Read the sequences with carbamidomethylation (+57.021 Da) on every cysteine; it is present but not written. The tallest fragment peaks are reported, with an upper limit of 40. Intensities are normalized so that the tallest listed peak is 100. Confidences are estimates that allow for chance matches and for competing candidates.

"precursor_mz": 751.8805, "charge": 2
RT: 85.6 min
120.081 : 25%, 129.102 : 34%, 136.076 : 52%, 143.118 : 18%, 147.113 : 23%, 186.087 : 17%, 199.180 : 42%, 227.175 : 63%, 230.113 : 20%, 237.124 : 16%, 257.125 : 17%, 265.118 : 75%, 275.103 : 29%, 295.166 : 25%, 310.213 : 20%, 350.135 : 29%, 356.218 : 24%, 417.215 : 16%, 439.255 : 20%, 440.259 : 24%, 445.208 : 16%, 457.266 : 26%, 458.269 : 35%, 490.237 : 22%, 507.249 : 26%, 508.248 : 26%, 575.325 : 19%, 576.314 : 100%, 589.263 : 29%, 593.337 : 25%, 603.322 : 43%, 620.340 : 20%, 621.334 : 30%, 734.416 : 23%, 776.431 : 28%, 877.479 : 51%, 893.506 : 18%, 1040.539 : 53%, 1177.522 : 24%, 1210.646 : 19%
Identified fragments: 120.081 = F immonium | 129.102 = y1-H2O | 136.076 = Y immonium | 147.113 = y1 | 265.118 = a2 | 275.103 = b2-H2O | 350.135 = b3 | 445.208 = b4-H2O | 576.314 = y5 | 776.431 = y7 | 877.479 = y8 | 1040.539 = y9 | 1210.646 = y11
Candidate: EYGLYTSLPGFQK
Confidence: 99%
Could also be: none close
PTMs: none; Theoretical neutral mass: 1501.7453 Da; Matched intensity: 44%

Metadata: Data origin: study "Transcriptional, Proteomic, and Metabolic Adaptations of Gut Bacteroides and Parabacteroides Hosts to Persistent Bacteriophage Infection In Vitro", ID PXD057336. Cleavage enzyme: trypsin. Tandem mass spectra were obtained on Orbitrap Exploris 480 by means of HCD fragmentation.